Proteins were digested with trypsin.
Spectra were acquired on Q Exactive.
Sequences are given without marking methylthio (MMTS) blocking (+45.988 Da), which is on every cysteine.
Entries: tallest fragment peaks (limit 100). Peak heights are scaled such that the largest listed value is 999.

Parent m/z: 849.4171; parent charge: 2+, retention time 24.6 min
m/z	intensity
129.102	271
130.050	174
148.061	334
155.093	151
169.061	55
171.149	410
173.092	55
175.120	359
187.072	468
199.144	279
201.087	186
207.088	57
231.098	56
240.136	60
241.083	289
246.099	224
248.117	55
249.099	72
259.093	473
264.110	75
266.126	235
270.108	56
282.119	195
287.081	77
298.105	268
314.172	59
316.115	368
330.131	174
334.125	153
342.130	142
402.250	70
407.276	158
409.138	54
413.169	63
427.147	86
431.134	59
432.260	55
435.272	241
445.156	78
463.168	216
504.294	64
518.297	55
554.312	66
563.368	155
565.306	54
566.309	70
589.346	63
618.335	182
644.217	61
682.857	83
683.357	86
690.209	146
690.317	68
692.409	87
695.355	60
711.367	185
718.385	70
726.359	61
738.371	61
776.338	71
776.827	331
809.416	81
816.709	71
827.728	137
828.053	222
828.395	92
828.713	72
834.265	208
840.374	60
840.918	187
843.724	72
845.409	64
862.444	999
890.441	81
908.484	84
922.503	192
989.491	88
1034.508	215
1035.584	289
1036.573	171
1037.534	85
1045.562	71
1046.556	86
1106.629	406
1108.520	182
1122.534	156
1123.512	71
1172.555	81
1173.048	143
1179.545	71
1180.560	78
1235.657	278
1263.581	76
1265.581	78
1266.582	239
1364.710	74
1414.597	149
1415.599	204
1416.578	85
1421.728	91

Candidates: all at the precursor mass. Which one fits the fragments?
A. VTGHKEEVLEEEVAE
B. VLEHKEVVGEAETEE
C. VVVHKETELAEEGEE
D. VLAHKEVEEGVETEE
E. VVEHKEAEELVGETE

Candidate C. How many b and y ions does each candidate match? 1 for A, 3 for B, 18 for C, 3 for D and 2 for E.

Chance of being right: 0.99
Fragment assignments:
130.05  y1-H2O
148.06  y1
171.15  a2
199.14  b2
259.09  y2-H2O
314.17  int ELA
316.12  y3-H2O
330.13  int AEE
334.13  y3
407.28  a4
435.27  b4
445.16  y4-H2O
463.17  y4
518.30  b9++
563.37  b5
618.34  b11++
682.86  b12++
683.36  b12++ M+1
692.41  b6
711.37  b13++
776.34  y7
922.50  b8
1035.58  b9
1106.63  b10
1235.66  b11
1364.71  b12
1421.73  b13